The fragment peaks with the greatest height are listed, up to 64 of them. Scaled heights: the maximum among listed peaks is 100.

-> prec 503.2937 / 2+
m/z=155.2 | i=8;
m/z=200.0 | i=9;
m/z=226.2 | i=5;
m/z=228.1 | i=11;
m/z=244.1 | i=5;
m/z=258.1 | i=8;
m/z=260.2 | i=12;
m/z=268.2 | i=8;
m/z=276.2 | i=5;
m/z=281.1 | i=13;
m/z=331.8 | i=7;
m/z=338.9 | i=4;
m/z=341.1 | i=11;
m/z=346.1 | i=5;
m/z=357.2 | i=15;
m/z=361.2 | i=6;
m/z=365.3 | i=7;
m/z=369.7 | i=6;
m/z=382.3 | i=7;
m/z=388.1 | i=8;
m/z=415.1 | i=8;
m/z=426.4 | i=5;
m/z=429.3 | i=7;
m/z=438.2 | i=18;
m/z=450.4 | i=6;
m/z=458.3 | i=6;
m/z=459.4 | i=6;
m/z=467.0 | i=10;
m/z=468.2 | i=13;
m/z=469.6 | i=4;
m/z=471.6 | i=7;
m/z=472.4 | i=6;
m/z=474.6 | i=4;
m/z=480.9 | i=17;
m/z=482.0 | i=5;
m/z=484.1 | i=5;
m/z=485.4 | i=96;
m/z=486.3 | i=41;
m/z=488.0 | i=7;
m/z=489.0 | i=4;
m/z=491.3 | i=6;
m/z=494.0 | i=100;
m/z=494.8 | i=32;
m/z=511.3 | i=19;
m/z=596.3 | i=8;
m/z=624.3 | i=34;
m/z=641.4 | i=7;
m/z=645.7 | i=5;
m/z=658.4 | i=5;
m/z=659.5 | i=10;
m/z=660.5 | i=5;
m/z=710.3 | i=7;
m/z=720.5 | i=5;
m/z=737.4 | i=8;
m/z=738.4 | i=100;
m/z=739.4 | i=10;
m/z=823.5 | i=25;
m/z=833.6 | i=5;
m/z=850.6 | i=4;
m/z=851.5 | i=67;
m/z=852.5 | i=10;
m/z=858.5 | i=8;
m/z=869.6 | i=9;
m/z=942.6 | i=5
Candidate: R[Label:13C(6)15N(4)]ETNLNIK[Label:13C(6)15N(2)] 98%
Mods: a heavy SILAC label on R1 and a heavy SILAC label on K8
Elemental formula: C29[13C]12H74N8[15N]6O14
Calculated monoisotopic mass: 1004.5734 Da
Matched intensity: 44%
Cleavages seen: 4 of 7
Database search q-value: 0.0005
Protein: Small ribosomal subunit protein uS13 (rpsM, A6QJ68)
Location: 71-78
Species: Staphylococcus aureus
Order taken from the database: R1-N4
Fragment assignments:
- 494.0: p-H2O++
- 738.4: b6+
- 851.5: b7+
- 624.3: b5+
- 823.5: a7+
- 511.3: b4+
- 852.5: b7+ isotope
- 739.4: b6+ isotope
- 268.2: a2+ or y2+
- 596.3: a5+
- 155.2: y1+
- 365.3: y3-NH3+
- 382.3: y3+
- 833.6: b7-H2O+

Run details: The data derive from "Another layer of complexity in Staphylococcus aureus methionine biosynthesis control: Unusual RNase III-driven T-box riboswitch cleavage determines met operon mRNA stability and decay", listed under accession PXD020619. Source species: Staphylococcus aureus subsp. aureus str. Newman. Proteolysis: trypsin. MS/MS fragmentation: CID. Fragments were measured at unit resolution, so match them within 0.5 m/z.